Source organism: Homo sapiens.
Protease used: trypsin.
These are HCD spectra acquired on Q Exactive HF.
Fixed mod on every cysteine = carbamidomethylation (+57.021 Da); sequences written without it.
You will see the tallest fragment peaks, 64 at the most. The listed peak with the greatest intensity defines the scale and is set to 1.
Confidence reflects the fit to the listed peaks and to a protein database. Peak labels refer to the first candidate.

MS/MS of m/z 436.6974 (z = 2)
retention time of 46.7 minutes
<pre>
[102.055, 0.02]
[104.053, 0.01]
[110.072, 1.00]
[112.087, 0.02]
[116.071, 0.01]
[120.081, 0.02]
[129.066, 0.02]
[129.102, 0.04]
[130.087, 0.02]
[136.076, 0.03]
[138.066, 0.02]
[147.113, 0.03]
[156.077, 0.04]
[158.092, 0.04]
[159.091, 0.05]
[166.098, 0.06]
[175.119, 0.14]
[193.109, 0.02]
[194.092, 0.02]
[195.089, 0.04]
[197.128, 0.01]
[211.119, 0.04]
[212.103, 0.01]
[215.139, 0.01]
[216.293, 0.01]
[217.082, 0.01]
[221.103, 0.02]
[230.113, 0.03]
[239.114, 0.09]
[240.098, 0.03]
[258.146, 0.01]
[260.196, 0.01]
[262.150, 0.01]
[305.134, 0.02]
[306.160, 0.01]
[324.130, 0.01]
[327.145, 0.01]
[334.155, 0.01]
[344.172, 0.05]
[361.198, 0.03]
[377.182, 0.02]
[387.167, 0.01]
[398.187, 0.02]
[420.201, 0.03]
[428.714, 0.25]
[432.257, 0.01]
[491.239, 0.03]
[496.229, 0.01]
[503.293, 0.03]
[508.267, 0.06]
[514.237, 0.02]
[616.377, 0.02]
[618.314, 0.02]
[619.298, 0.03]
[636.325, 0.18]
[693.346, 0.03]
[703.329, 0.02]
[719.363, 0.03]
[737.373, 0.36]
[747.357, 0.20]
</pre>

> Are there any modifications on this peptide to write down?
No reportable modification.

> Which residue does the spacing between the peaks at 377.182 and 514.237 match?
Observed difference: 137.055. Matching residue: histidine (H). Residue mass: 137.059.

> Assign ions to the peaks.
y1 +R 175.119; y2 +S 262.150; y3 +D 377.182; y4 +H 514.237; y1-NH3 158.092; y4-H2O 496.229; b4-NH3 2+ 240.098; immonium E 102.055; immonium H 110.072; immonium R-NH3 112.087

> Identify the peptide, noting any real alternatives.
TEQHDSR
Est. probability: 0.95